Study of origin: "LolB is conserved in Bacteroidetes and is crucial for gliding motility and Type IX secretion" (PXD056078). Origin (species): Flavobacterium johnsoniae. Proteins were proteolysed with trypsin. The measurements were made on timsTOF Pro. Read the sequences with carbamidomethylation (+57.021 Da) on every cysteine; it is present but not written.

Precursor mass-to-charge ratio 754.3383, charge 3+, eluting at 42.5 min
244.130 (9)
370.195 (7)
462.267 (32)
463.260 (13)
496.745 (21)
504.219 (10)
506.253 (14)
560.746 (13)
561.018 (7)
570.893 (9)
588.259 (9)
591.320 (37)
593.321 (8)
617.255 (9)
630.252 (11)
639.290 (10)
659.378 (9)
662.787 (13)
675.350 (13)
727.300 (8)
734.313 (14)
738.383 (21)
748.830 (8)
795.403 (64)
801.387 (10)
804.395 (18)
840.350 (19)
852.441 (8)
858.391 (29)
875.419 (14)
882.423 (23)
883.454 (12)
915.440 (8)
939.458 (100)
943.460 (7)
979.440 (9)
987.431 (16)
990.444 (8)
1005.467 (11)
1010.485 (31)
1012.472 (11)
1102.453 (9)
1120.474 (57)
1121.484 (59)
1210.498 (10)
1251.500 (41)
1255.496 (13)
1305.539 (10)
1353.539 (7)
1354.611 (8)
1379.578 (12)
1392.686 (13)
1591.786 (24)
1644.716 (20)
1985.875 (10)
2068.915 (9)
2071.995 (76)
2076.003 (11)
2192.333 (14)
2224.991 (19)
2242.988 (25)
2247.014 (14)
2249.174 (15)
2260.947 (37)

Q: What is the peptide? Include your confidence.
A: EKDEQDIFDMAGSGFESTVR (99%)

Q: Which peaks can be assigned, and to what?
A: 462.27 is y4, 591.32 is y5 +E, 738.38 is y6 +F, 795.40 is y7 +G, 882.42 is y8 +S, 939.46 is y9 +G, 1010.49 is y10 +A, 858.39 is b7, 1005.47 is b8 +F, 1120.47 is b9 +D, 560.75 is b9^2, 1251.50 is b10 +M, 1379.58 is b12 +AG, 496.75 is y10-H2O^2, 1985.88 is y18-H2O, 727.30 is b6-H2O, 987.43 is b8-H2O, 1102.45 is b9-H2O, 617.26 is b10-H2O^2, 1305.54 is b11-NH3, 2068.92 is b19-H2O, 244.13 is int KD, 1121.48 is b9 iso1

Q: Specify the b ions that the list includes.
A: b7, b8, b9, b10 and b12.

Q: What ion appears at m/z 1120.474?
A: The signal at m/z 1120.474 is annotated b9: the first 9 residues (EKDEQDIFD), charge 1+.